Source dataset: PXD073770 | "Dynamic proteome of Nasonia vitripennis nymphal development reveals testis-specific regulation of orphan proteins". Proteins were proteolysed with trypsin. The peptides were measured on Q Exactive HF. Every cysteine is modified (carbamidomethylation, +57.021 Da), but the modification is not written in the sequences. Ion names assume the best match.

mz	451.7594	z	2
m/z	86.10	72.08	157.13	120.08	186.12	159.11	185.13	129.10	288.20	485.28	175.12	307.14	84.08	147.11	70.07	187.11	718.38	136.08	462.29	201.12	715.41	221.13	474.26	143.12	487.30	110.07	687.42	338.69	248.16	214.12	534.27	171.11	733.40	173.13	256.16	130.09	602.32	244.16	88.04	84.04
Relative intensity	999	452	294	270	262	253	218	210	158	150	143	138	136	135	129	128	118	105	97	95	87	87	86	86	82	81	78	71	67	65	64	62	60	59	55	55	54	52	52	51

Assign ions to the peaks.
y1 +K = 147.11; y2 +C = 307.14; y4 +NI = 534.27; y6 +AI = 718.38; b2 +IA = 185.13; b3 +A = 256.16; y1-H2O = 129.10; y1-NH3 = 130.09; a2 = 157.13; immonium K-NH3 = 84.08; immonium L/I = 86.10

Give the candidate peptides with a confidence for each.
IAAINICK (0.99)

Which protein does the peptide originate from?
Rieske domain-containing protein (100122812, A0A7M7QYC1), residues 481 to 488.

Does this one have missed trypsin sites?
No site was missed.